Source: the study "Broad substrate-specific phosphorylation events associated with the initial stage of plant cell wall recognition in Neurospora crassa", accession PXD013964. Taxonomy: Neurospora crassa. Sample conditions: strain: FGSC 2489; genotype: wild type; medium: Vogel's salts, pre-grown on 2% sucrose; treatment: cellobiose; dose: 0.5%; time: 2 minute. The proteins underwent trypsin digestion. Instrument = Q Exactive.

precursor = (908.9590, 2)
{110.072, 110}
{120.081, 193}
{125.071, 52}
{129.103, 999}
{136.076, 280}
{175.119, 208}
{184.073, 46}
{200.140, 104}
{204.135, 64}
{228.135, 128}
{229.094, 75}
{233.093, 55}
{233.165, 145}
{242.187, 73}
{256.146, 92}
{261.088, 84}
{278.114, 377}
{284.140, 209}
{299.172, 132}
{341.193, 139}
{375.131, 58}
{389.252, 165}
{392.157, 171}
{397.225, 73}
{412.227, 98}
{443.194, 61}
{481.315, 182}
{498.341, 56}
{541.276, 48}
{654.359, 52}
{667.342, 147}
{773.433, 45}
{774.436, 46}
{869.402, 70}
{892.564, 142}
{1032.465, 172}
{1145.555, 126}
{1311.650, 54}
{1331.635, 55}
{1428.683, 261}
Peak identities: [(120.081, "immonium F"), (136.076, "immonium Y"), (175.119, "y1"), (233.165, "a2"), (389.252, "b3"), (397.225, "PWI internal"), (667.342, "y5"), (869.402, "y7"), (1032.465, "y8"), (1145.555, "y9"), (1331.635, "y10"), (1428.683, "b11")]
Likeliest peptide: FLKPWIYSDYDTLR
ID confidence: 0.90
Modifications: none
Molecular formula: C88H125N19O23
Theoretical neutral mass: 1815.9196 Da
Share of listed intensity explained: 34%
Bond coverage: 8 of 13
Source protein: DUF221 domain-containing protein (NCU06986, V5INW6)
Protein positions: 800-813
Precursor neutral mass: 1815.903 Da